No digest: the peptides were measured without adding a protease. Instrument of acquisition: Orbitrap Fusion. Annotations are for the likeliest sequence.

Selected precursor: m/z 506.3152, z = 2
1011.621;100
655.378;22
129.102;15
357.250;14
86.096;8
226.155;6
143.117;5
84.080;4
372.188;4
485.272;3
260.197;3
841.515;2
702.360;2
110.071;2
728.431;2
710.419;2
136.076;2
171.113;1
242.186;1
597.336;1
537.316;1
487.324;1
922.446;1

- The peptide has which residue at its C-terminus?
  Leucine or isoleucine, written L/I.

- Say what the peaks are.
  260.197 y2+ | 357.250 y3+ | 728.431 y6+ | 841.515 y7+ | 171.113 b2+ | 655.378 b6+ | 242.186 y2-H2O+ | 710.419 y6-H2O+ | 143.117 a2+ | 1011.621 parent+ | 372.188 int. KQD | 485.272 int. IKQD | 84.080 imm K-NH3 | 86.096 imm L/I

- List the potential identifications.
  GIIKQDPKL, 99%

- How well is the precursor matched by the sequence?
  theoretical_mz=506.3135; error=+3.4 ppm.